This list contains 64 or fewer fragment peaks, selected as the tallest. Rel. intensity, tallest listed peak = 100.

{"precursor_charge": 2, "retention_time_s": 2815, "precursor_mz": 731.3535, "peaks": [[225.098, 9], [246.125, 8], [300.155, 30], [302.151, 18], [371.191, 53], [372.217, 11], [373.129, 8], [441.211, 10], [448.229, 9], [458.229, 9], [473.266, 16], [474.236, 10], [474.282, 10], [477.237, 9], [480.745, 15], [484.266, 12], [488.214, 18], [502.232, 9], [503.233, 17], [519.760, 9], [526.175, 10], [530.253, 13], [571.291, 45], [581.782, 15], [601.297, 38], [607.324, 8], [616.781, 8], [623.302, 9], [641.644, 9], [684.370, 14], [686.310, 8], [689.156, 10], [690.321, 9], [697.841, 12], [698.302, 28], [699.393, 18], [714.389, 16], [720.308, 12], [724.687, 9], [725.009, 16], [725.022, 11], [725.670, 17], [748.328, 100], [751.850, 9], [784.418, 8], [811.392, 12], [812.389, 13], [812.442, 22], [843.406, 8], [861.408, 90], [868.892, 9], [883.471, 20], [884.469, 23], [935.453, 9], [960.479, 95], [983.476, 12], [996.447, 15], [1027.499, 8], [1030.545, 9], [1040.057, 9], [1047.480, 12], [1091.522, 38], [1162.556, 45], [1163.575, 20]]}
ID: ADIAMVIC(cam)DTPQK 99%
PTMs: carbamidomethylation on C8
Intensity explained: 51%
Bond coverage: 7 of 12
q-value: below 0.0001
Species: Homo sapiens
Neutral mass: 1460.692 Da
Residues whose order the peaks leave open: A1-I3, C8-D9, P11-K13
Fragment annotation:
b3+ 300.16
int AMV 302.15
b4+ 371.19
y3+ 372.22
y4+ 473.27
a5+ 474.24
y8++ 480.75
int VIC(cam)D 488.21
b5+ 502.23
y10++ 581.78
b6+ 601.30
b7+ 714.39
y6+ 748.33
y7-H2O+ 843.41
y7+ 861.41
y8+ 960.48
y9+ 1091.52
y10+ 1162.56
Another precursor seems to contribute: HSTSAVDLSTC(cam)FAQISHTAR (3+, m/z 730.35): b2+ 225.10, y5+ 571.29, b8+ 811.39, y8+ 883.47, y9+ 1030.55

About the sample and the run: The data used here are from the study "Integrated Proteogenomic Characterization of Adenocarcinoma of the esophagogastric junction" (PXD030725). Sample source (organism): Homo sapiens. Sample conditions: material: esophagogastric junction tissue. Proteolytic enzyme: trypsin. Instrument | autoflex.